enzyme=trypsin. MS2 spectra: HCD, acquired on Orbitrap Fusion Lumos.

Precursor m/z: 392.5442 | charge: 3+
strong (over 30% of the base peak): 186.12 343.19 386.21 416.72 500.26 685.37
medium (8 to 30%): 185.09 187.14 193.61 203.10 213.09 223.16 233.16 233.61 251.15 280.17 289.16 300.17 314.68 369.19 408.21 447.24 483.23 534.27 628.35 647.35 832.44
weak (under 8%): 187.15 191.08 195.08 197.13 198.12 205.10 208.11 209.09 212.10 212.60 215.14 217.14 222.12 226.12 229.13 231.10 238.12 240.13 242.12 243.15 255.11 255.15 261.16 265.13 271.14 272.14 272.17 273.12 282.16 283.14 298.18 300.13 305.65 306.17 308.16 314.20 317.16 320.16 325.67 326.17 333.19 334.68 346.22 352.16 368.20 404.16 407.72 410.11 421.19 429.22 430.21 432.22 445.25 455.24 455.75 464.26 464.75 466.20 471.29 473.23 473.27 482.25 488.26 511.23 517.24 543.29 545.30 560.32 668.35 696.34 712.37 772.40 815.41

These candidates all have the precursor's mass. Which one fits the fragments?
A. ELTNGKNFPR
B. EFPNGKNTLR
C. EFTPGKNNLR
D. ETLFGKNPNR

Which one? D, ETLFGKNPNR. Count of matched b and y ions: 3 for A, 0 for B, 0 for C and 12 for D.

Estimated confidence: almost certain
Identified fragments: int(GK) at 186.12, int(TL-CO) at 187.14, y3²⁺ at 193.61, int(TL-H2O) at 197.13, a2 at 203.10, int(FG) at 205.10, int(NP) at 212.10, b2-H2O at 213.09, int(TL) at 215.14, b2 at 231.10, int(LF-CO) at 233.16, y4-NH3²⁺ at 242.12, int(KN) at 243.15, int(LF) at 261.16, y2-NH3 at 272.14, y2 at 289.16, int(GKN) at 300.17, y5-NH3²⁺ at 306.17, y5²⁺ at 314.68, b3-H2O at 326.17, int(FGK) at 333.19, y6-NH3²⁺ at 334.68, y6²⁺ at 343.19, y3-H2O at 368.20, y3-NH3 at 369.19, y3 at 386.21, y7-NH3²⁺ at 408.21, y7²⁺ at 416.72, int(FGKN) at 447.24, y8-NH3²⁺ at 464.75, y8²⁺ at 473.27, y4-H2O at 482.25, y4-NH3 at 483.23, y4 at 500.26, y5 at 628.35, y6-NH3 at 668.35, y6 at 685.37, b7-H2O at 772.40, y7-NH3 at 815.41, y7 at 832.44